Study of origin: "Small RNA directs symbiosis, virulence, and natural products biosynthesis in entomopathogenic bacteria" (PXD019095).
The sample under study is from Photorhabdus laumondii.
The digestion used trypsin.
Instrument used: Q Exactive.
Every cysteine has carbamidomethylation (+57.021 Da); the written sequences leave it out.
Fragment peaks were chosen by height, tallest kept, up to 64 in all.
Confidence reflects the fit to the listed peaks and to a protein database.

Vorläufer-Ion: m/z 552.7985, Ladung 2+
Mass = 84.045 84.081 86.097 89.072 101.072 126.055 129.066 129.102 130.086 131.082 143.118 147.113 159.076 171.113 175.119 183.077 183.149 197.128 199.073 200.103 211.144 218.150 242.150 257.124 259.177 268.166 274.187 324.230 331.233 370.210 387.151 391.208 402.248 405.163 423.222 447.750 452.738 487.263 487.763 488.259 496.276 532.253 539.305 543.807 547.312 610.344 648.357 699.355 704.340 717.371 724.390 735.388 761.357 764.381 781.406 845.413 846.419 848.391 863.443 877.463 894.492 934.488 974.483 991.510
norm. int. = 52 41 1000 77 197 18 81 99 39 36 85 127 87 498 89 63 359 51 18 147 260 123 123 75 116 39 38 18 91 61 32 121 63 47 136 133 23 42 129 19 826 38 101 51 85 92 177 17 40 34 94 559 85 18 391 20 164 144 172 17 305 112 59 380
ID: LGAQSTSELAK
How sure: firm, 99%
Chemical formula: C46H81N13O18
Bond coverage: 9 of 10
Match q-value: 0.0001
Protein: ABC transporter substrate-binding protein (GPY51_01635, A0A6L9JFS6)
Order taken from the database: S7-E8
Explained peaks: 147.11 is y(1), 218.15 is y(2), 331.23 is y(3), 547.31 is y(5), 648.36 is y(6), 735.39 is y(7), 863.44 is y(8), 934.49 is y(9), 991.51 is y(10), 171.11 is b(2), 242.15 is b(3), 370.21 is b(4), 129.10 is y(1)-H2O, 130.09 is y(1)-NH3, 717.37 is y(7)-H2O, 846.42 is y(8)-NH3, 423.22 is y(8)-H2O²⁺, 974.48 is y(10)-NH3, 143.12 is a(2), 129.07 is int GA, 200.10 is int AQ, 257.12 is int GAQ, 405.16 is int STSE, 84.05 is imm(E-H2O), 84.08 is imm(K-NH3), 86.10 is imm(L/I), 101.07 is imm(Q)
Probably mixed in: LPLGNAHQVR (2+, m/z 552.82): 175.12 is y(1), 211.14 is b(2), 274.19 is y(2), 324.23 is b(3), 402.25 is y(3), 539.31 is y(4), 610.34 is y(5), 724.39 is y(6), 781.41 is y(7), 894.49 is y(8)